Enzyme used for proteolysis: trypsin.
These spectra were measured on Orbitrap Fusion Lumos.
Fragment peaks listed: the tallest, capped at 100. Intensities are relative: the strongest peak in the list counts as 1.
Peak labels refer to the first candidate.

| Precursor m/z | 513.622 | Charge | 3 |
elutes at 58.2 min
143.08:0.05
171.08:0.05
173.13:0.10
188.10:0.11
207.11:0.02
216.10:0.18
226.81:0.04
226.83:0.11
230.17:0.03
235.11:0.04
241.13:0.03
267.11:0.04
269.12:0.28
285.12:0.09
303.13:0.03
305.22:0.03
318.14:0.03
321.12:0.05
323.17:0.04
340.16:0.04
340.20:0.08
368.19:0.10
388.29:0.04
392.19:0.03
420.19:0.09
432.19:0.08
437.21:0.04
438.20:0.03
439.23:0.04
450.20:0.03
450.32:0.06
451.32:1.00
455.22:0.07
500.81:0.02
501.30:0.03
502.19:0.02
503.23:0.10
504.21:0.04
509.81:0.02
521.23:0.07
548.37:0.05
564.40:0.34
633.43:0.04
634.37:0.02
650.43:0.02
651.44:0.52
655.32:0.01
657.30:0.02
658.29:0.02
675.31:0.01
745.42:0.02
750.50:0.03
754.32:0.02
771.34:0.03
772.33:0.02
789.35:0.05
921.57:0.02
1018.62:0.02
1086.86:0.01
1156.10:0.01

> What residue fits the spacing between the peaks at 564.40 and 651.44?
Taking the difference yields 87.04, in agreement with serine (S), residue mass 87.03.

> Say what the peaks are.
- 451.32: y1
- 564.40: y2
- 651.44: y3
- 750.50: y4
- 921.57: y6
- 1018.62: y7
- 509.81: y7(2+)
- 216.10: b2
- 303.13: b3
- 450.20: b4
- 521.23: b5
- 675.31: b7
- 789.35: b8
- 633.43: y3-H2O
- 500.81: y7-H2O(2+)
- 501.30: y7-NH3(2+)
- 285.12: b3-H2O
- 432.19: b4-H2O
- 503.23: b5-H2O
- 504.21: b5-NH3
- 657.30: b7-H2O
- 771.34: b8-H2O
- 772.33: b8-NH3
- 188.10: a2
- 207.11: int SF-CO
- 235.11: int SF
- 269.12: int PGN
- 340.16: int APGN
- 368.19: int PGNV
- 455.22: int PGNVS
- 305.22: cleaved tag

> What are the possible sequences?
NTSFAPGNVSIK(tmtpro), very strong, 99%

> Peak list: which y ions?
y1, y2, y3, y4, y6 and y7.